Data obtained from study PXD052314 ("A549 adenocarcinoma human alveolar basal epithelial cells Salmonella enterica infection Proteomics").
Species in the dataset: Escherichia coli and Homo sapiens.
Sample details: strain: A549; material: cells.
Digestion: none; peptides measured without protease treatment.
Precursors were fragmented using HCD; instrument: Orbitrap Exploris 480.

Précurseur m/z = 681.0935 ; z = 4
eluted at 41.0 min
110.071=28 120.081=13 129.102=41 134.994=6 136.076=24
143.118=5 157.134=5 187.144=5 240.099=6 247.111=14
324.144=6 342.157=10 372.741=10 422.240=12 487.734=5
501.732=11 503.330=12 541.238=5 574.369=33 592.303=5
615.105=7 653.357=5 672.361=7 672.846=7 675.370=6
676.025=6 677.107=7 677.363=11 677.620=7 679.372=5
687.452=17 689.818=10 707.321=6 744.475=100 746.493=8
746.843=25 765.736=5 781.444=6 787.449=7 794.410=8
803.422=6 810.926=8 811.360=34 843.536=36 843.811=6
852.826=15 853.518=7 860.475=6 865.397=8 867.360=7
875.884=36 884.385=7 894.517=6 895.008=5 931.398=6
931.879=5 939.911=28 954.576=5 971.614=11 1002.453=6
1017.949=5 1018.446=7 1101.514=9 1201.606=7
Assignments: imm. H at 110.071, imm. F at 120.081, y1-H2O at 129.102, imm. Y at 136.076, b3-H2O at 324.144, b3 at 342.157, y7++ at 372.741, b9++ at 501.732, y4 at 503.330, b14+++ at 541.238, y5 at 574.369, b5 at 592.303, y12++ at 672.361, y6 at 687.452, b12++ at 689.818, b6 at 707.321, y7 at 744.475, b13++ at 746.843, y14++ at 810.926, b14++ at 811.360, y8 at 843.536, b8 at 865.397, b15-NH3++ at 867.360, b15++ at 875.884, b16-NH3++ at 931.398, b16++ at 939.911, y9-NH3 at 954.576, y9 at 971.614, b9 at 1002.453, b18++ at 1017.949, b18++ M+1 at 1018.446, b10 at 1101.514
Peptide call: GFHHIDSAHVYNNEEQVGLAIRSK 0.99
Modified residues: none
Monoisotopic mass: 2720.3419 Da
Error: +1.1 ppm
Matched intensity: 72%
Cleavages seen: 15 of 23
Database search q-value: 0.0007
From protein: Aldo-keto reductase family 1 member C2 (AKR1C2, P52895)
Protein's organism: Homo sapiens